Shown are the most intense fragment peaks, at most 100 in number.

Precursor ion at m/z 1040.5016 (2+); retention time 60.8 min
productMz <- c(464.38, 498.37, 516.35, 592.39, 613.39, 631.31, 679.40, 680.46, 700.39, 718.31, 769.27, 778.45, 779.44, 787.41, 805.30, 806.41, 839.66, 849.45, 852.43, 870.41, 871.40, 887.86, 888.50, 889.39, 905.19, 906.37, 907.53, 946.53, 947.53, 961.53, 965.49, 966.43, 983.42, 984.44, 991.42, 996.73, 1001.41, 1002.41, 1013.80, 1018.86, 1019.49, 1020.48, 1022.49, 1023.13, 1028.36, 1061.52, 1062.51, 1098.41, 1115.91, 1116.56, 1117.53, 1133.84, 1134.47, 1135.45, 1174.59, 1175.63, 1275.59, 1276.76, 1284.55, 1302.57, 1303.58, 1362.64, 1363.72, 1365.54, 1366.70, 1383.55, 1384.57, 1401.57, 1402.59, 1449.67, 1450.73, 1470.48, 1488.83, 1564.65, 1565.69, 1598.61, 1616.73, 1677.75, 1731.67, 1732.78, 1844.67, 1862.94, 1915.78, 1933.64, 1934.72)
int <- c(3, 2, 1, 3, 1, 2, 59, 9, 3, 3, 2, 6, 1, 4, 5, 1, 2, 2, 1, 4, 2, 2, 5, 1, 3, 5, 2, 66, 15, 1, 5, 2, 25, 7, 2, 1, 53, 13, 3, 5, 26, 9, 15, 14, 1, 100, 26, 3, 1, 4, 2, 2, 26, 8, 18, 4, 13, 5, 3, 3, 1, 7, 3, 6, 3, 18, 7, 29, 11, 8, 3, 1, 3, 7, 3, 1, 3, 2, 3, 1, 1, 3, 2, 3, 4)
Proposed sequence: GTIMLDSSTIDPAVSQDMAK [99%]
PTMs: none
Molecular formula: C86H146N22O33S2
Theoretical neutral mass: 2078.9864 Da
Mass error: +1.1 ppm
Backbone bonds with an ion: 13 of 19
Peak labels: {"y4": 464.38, "y5": 592.39, "b6": 631.31, "y6": 679.40, "y6 isotope": 680.46, "b7-H2O": 700.39, "b7": 718.31, "y7": 778.45, "y7 isotope": 779.44, "b8-H2O": 787.41, "b8": 805.30, "b8 isotope": 806.41, "b9-H2O": 888.50, "b9-H2O isotope": 889.39, "b9": 906.37, "b9 isotope": 907.53, "y9": 946.53, "y9 isotope": 947.53, "b10-H2O": 1001.41, "b10-H2O isotope": 1002.41, "b10": 1019.49, "b10 isotope": 1020.48, "y10": 1061.52, "y10 isotope": 1062.51, "b11-H2O": 1116.56, "b11": 1134.47, "b11 isotope": 1135.45, "y11": 1174.59, "y11 isotope": 1175.63, "y12": 1275.59, "y12 isotope": 1276.76, "b13-H2O": 1284.55, "b13": 1302.57, "b13 isotope": 1303.58, "y13": 1362.64, "y13 isotope": 1363.72, "b14-H2O": 1383.55, "b14-H2O isotope": 1384.57, "b14": 1401.57, "b14 isotope": 1402.59, "y14": 1449.67, "y14 isotope": 1450.73, "b15": 1488.83, "y15": 1564.65, "y15 isotope": 1565.69, "b16": 1616.73, "b17": 1731.67, "b17 isotope": 1732.78, "b18": 1862.94}

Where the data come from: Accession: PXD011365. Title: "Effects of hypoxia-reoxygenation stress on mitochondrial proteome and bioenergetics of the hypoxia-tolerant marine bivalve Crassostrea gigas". Organism(s): Magallana gigas. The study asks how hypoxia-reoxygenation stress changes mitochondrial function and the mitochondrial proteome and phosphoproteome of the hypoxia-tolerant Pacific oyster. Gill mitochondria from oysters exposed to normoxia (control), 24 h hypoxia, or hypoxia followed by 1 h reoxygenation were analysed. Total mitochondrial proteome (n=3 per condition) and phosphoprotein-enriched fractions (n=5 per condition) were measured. Experimental condition: material: gill mitochondria. Digested with trypsin. Fragmented by CID. Fragment m/z values are accurate only to about 0.5.